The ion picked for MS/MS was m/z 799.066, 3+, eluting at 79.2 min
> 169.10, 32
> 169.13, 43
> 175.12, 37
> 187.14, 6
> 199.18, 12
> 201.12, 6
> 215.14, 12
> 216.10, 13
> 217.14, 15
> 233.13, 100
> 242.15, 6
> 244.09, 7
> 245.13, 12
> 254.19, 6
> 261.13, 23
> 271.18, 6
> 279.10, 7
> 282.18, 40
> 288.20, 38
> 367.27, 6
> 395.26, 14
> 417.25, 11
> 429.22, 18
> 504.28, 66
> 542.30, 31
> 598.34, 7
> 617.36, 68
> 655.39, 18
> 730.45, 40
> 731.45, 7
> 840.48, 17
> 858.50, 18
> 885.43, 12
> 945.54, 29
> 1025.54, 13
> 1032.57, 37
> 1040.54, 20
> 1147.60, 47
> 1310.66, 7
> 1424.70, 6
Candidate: M[Oxidation]IPAIISDNGGYDSSQLISELR
Probability: 99%
Modifications: oxidation on M1
Elemental formula: C102H167N27O37S
Monoisotopic mass: 2394.1737 Da
Matched intensity: 79%
Neutral mass: 2394.176 Da
Stretches of unproven order: M1-I2, P3-A4, S7-N9
Ion assignments:
mz,ion
169.10,internal-PA
175.12,y1
201.12,internal-IS
216.10,internal-SQ
233.13,a2
242.15,internal-QL
261.13,b2
271.18,y2-NH3
279.10,internal-YD
282.18,internal-IPA
288.20,y2
395.26,internal-IPAI
417.25,y3
429.22,b4
504.28,y4
542.30,b5
617.36,y5
655.39,b6
730.45,y6
858.50,y7
945.54,y8
1032.57,y9
1147.60,y10
1310.66,y11
1424.70,y13

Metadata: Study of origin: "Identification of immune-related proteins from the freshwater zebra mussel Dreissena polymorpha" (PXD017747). Material from Dreissena polymorpha was analysed. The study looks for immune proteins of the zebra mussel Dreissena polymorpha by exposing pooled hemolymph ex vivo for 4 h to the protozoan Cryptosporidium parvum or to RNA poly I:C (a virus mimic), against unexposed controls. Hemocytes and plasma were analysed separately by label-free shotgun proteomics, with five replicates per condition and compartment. The digest was prepared with trypsin. Which instrument? Q Exactive HF.